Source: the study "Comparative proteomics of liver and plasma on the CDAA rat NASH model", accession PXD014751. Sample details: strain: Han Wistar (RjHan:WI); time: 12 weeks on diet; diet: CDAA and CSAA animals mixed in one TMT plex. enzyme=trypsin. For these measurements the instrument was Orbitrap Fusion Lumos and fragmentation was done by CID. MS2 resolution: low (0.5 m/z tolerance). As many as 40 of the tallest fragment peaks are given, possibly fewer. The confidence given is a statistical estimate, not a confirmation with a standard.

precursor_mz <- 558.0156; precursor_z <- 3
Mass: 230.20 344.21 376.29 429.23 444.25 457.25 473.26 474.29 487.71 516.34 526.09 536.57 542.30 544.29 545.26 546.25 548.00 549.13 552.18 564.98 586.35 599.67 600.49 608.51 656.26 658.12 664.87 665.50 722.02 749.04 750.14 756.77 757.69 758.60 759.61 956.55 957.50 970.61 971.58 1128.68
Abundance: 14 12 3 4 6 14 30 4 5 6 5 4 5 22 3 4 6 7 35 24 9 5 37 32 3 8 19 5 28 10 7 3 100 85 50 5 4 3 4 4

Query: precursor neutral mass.
Multiplying (m/z − 1.00728) by 3 gives a neutral mass of 1671.025 Da.

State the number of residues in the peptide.
It contains 10 residues.

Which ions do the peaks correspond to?
- y1, 376.29
- y2, 473.26
- y4^2, 444.25
- y5^2, 487.71
- y7, 1128.68
- y7^2, 564.98
- y8^2, 608.51
- y9^2, 664.87
- b1, 344.21
- b2, 457.25
- b3, 544.29
- b8^2, 600.49
- y5-H2O, 956.55
- a2, 429.23
- prec-H2O^3, 552.18
- y2 13C, 474.29
- b3 13C, 545.26

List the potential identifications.
* [+229.1629]-NLSPGSGK[+229.1629]PK[+229.1629] 99%

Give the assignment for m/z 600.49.
Assignment for m/z 600.49: b8^2, i.e. the first 8 residues (NLSPGSGK), charge 2+.

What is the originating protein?
Glycine N-acyltransferase (Glyat, Q5PQT3), residues 152 to 161.

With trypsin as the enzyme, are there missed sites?
None.